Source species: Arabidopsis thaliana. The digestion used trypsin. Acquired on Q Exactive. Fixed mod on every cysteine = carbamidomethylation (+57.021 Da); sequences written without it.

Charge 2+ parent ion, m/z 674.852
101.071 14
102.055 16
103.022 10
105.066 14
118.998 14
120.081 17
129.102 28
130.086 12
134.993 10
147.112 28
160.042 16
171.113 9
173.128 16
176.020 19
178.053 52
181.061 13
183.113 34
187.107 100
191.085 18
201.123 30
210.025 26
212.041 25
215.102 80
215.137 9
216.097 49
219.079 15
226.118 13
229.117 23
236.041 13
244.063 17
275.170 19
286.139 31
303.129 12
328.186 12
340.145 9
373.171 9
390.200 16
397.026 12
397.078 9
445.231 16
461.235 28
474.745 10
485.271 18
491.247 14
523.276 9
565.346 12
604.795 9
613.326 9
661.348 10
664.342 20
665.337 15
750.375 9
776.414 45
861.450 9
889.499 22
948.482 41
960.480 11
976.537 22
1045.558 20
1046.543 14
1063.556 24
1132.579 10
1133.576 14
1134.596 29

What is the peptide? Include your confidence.
#1 DVASSITTIANEK: confident

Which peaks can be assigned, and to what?
| m/z | ion |
|---|---|
| 187.107 | a2 |
| 215.102 | b2 |
| 776.414 | y7 |
| 286.139 | b3 |
| 1134.596 | y11 |
| 147.112 | y1 |
| 461.235 | y4 |
| 129.102 | y1-H2O |
| 1063.556 | y10 |
| 889.499 | y8 |
| 976.537 | y9 |
| 1045.558 | y10-H2O |
| 390.200 | y3 |
| 102.055 | immonium E |
| 1046.543 | y10-NH3 |
| 130.086 | y1-NH3 |
| 373.171 | b4 |
| 523.276 | y10-H2O²⁺ |

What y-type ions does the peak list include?
y1, y3, y4, y7, y8, y9, y10 and y11.

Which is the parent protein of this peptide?
Eukaryotic translation initiation factor 3 subunit J (AT9943_LOCUS4741, A0A7G2E0E5), residues 171 to 183; the same sequence is also encoded elsewhere (other genes: 2).

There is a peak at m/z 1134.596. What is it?
m/z 1134.596 is y11: the last 11 residues (ASSITTIANEK), charge 1+.

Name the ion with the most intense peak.
At m/z 187.107: a2, corresponding to the first 2 residues (DV), charge 1+, minus CO.